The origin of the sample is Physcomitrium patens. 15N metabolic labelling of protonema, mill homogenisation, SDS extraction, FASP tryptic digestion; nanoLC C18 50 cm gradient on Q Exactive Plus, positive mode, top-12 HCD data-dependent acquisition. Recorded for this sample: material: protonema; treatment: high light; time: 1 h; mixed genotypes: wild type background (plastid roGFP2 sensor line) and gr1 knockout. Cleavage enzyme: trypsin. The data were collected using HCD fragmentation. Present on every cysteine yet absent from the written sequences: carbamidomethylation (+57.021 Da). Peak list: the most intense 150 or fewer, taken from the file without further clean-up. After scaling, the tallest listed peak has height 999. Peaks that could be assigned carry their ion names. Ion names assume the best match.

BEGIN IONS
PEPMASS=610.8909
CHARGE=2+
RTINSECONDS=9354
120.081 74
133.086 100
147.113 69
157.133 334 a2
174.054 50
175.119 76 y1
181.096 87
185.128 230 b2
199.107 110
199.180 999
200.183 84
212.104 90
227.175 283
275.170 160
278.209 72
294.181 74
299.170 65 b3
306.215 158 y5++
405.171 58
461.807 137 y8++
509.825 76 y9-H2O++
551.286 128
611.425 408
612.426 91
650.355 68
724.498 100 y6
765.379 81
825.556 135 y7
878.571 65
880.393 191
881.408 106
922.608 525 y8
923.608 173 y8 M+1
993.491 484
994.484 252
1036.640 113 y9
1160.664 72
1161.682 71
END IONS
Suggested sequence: ALNPTLPILIR
Confidence: high, 99%
Modified residues: none
Molecular formula: C57H101N15O14
Precursor error: +1.6 ppm
Bonds covered: 6 of 10
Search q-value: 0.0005
Residues the ladder does not order: A1-L2, P7-I10